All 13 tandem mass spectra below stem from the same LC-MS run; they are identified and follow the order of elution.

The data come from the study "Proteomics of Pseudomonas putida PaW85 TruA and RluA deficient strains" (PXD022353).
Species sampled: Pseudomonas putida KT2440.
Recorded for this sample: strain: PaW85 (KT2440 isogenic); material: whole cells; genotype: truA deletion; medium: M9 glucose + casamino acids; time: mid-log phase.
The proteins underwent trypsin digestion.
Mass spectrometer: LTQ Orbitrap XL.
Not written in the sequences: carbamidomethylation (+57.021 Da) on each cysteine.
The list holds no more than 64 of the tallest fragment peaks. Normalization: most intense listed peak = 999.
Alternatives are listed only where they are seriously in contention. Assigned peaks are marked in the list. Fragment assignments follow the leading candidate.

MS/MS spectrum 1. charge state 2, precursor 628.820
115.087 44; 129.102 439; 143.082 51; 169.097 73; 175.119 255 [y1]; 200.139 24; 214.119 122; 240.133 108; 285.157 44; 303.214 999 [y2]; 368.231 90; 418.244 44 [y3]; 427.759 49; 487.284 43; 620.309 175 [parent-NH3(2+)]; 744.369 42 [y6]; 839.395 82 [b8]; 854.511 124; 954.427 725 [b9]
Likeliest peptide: GAIRDNPDDKR
How sure: strong, 90%
Not ruled out: none close

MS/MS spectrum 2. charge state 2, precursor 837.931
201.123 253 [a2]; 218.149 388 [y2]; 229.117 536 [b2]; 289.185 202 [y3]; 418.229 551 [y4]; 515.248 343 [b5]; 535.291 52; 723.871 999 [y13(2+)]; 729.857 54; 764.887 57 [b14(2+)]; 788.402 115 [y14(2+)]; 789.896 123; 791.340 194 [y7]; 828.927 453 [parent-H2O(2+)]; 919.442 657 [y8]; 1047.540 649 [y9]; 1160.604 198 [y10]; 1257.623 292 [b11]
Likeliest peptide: VESQALKKEEDEAAK
How sure: very strong, 99%
Not ruled out: none close

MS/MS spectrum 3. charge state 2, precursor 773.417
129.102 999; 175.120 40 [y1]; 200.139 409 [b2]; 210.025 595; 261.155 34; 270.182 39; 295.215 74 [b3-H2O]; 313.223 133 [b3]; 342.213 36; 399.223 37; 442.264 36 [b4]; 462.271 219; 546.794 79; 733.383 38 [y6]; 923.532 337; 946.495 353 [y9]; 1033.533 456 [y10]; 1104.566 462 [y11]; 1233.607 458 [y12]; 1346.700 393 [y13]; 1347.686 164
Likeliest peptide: AKLEASGGVNETTLR
How sure: very strong, 99%
Not ruled out: none close

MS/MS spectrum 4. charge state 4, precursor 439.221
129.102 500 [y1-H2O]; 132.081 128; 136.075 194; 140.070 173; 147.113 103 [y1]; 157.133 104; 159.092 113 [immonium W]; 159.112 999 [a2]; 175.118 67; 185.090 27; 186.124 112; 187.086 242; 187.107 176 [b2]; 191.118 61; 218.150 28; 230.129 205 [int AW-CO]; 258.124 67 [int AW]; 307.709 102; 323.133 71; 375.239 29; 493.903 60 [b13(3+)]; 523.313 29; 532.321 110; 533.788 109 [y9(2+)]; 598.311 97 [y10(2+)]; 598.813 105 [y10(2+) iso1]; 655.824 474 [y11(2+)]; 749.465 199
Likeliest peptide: SVAWDEAENRLHAQK
How sure: strong, 90%
Not ruled out: none close

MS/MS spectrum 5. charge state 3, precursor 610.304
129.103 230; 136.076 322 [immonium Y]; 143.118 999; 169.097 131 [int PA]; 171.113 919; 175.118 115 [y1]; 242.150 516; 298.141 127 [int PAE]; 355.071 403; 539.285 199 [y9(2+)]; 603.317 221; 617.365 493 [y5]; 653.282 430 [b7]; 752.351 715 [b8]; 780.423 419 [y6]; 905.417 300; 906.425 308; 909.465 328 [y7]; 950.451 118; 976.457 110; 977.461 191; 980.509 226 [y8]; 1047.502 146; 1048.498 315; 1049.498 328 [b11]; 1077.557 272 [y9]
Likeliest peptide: AAMGHGQVPAEYSEIIR
How sure: strong, 90%
Not ruled out: none close

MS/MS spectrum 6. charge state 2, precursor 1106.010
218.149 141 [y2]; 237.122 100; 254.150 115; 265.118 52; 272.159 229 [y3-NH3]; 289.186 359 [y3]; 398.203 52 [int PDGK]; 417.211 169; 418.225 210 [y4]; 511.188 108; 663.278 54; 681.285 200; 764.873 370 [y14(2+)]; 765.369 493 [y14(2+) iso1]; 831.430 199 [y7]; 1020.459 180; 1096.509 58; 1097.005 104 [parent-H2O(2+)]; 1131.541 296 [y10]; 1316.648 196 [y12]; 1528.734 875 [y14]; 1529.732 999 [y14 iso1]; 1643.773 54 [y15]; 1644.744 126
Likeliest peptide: VASYM(+15.99)DPDGKGQDWNLEAAK
How sure: strong, 90%
Not ruled out: none close

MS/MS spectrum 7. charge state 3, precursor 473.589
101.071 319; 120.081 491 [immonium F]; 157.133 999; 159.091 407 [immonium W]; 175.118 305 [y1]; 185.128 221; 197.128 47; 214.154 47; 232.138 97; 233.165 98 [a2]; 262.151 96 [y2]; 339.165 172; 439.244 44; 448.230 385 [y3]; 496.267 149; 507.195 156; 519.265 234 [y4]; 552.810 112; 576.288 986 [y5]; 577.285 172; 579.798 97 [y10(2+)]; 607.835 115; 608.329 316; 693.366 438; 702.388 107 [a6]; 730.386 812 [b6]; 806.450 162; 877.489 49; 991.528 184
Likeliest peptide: FIRPSELGAWSR
How sure: very strong, 99%
Not ruled out: none close
Further peaks fit a co-eluting peptide: ALQLNAINEFKR (3+, m/z 472.94): 185.128 is b2; 693.366 is y5; 806.450 is y6; 877.489 is y7; 991.528 is y8

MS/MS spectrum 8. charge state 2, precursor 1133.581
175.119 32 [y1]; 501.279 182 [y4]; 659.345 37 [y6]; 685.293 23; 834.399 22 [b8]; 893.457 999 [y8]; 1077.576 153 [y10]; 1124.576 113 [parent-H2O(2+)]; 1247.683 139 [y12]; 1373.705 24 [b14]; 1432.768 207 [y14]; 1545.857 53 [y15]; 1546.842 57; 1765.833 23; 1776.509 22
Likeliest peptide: EAQGSTFLGQGIAIPHGTPQTR
How sure: strong, 90%
Not ruled out: none close

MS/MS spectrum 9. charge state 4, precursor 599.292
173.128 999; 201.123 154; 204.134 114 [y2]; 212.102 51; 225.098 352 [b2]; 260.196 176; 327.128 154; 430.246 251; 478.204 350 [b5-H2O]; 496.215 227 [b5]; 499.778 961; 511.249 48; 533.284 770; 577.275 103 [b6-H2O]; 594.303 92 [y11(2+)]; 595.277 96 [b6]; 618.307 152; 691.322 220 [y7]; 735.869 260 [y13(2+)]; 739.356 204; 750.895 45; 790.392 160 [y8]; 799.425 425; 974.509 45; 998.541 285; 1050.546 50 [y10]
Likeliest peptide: HSPSSVNSQPWHFIVADTAEGK
How sure: strong, 90%
Not ruled out: none close

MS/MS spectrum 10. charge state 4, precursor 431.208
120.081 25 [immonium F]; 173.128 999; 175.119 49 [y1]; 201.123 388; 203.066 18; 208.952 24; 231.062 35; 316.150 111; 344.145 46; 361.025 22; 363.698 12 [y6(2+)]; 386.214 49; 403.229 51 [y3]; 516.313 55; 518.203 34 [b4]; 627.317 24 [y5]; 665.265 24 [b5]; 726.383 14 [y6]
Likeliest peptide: MRDDFMSIVSHEVR
How sure: strong, 90%
Not ruled out: none close

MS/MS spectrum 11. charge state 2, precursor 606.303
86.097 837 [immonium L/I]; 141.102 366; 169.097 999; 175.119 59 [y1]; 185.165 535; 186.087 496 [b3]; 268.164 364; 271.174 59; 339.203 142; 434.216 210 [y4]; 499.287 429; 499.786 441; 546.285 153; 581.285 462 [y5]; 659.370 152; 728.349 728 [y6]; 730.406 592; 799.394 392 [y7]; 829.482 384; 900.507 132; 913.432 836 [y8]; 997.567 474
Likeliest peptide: GGALNAFFAMGR
How sure: very strong, 99%
Not ruled out: none close
Further peaks fit a co-eluting peptide: VLPAVAILEER (2+, m/z 605.36): 546.285 is y4; 659.370 is y5; 730.406 is y6; 900.507 is y8; 997.567 is y9

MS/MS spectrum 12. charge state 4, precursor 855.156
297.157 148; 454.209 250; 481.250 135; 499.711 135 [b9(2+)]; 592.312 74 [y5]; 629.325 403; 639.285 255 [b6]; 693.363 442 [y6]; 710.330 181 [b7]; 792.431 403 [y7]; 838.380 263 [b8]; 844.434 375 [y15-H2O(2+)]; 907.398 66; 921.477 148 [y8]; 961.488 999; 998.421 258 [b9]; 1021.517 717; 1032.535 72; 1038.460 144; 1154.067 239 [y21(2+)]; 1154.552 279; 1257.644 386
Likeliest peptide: VHAEAMAQCIGEETGKPLWESATEVTSMINK
How sure: strong, 90%
Not ruled out: none close

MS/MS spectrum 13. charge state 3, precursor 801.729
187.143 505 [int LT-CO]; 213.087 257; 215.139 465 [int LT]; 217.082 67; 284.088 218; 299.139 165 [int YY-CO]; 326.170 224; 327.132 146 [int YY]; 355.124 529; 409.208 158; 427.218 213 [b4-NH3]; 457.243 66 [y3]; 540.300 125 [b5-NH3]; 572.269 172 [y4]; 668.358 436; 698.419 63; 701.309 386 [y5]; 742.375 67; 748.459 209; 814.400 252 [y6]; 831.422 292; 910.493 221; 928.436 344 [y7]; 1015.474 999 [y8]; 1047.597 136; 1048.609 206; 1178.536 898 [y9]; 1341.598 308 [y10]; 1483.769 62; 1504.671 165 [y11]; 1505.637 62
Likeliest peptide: VTKDLTLQYYYSNLEDFYK
How sure: very strong, 99%
Not ruled out: none close